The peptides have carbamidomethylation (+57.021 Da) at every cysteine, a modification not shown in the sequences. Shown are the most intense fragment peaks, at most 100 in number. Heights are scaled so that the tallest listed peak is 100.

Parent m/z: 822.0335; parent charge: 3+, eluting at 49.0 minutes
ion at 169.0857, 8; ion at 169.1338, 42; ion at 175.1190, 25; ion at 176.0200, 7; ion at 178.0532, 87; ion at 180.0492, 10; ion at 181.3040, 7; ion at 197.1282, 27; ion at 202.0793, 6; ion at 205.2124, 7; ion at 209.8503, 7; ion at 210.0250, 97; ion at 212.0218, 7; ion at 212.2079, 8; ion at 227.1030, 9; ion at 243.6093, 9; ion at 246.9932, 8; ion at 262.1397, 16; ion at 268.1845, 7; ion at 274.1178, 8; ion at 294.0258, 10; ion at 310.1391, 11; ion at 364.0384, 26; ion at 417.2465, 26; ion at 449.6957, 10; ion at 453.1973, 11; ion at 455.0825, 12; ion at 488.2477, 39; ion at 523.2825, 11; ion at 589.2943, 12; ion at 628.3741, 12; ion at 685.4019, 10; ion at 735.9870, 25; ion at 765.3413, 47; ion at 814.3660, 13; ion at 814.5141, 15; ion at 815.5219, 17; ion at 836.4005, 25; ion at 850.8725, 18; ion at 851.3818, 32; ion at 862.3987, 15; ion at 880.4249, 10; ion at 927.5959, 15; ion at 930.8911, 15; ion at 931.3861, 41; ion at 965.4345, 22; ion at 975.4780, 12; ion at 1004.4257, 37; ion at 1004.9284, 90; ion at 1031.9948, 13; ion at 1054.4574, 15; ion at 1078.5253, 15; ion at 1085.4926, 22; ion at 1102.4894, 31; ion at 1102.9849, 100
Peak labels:
  175.1190 y1
  417.2465 y3
  975.4780 y8
  488.2477 y8^2+
  765.3413 y12^2+
  851.3818 y14^2+
  931.3861 y15^2+
  1004.9284 y16^2+
  1054.4574 y17^2+
  1102.9849 y18^2+
ID: MKPVFCGN[Deamidated]FEYDARESDLER (confidence 0.90)
Modified residues: deamidation on N8; Molecular formula: C106H158N28O36S2; Precursor mass error: -2.0 ppm; Matched intensity: 34%; Cleavages seen: 9 of 19; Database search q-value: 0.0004; Order taken from the database: M1-K2, G7-N8, F9-D12, A13-D17, L18-E19

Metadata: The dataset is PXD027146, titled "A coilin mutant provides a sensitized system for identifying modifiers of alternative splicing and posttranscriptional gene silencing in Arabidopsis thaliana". The sample was taken from Arabidopsis thaliana. Sample details: strain: Col-0; material: seedlings; time: 2 weeks old. The digesting enzyme was trypsin. The mass spectrometer used was Q Exactive, with HCD as the fragmentation method.